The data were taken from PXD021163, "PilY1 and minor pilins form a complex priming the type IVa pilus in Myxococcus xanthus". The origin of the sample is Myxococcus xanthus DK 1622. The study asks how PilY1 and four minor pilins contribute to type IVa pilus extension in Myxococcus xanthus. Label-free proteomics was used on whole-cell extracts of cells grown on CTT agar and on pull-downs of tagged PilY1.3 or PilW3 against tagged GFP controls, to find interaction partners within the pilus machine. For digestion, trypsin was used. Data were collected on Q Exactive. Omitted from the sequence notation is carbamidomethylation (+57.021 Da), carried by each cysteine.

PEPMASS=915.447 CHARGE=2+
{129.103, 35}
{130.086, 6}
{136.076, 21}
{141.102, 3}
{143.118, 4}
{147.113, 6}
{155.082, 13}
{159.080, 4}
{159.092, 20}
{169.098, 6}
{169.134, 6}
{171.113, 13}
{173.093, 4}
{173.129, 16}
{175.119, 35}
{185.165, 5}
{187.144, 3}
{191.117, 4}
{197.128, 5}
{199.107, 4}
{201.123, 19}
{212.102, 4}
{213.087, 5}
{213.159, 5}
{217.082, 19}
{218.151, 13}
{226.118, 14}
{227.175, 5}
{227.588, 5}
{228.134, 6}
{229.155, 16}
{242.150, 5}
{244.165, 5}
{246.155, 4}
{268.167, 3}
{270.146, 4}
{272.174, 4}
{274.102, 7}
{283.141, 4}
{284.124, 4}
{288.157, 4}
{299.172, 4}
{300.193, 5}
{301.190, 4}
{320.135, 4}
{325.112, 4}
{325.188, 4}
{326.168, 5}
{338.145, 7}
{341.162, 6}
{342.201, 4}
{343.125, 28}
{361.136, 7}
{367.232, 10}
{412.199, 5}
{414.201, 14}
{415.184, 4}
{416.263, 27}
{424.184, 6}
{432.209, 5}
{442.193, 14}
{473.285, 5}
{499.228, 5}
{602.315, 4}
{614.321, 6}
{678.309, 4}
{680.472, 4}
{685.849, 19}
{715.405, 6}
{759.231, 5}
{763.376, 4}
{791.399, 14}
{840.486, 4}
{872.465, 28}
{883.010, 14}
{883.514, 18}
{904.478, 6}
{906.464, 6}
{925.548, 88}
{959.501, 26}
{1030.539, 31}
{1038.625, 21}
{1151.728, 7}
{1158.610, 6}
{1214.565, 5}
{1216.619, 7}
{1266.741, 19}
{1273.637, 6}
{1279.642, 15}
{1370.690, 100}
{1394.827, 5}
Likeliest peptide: SEGSVPGWASPMLDGALR (confident)
Elemental formula: C79H124N22O26S; Calculated mass: 1828.8778 Da; Share of listed intensity explained: 39%; Bond coverage: 11 of 17; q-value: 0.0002; Source protein: ARG and Rhodanese-Phosphatase-superfamily-associated domain-containing protein (MXAN_3276, Q1D798); Taxon: Myxococcus xanthus; Measured neutral mass: 1828.879 Da
Identified fragments:
  1370.690 y(13)
  175.119 y(1)
  1030.539 y(10)
  343.125 b(4)-H2O
  872.465 y(8)
  416.263 y(4)
  959.501 y(9)
  159.092 imm(W)
  217.082 b(2)
  685.849 y(13)²⁺
  442.193 b(5)-H2O
  1216.619 y(11)
  274.102 b(3)
  361.136 b(4)
  1273.637 y(12)
  341.162 int(PGW)
  412.199 int(PGWA)
  242.150 int(GAL)
  499.228 int(PGWAS)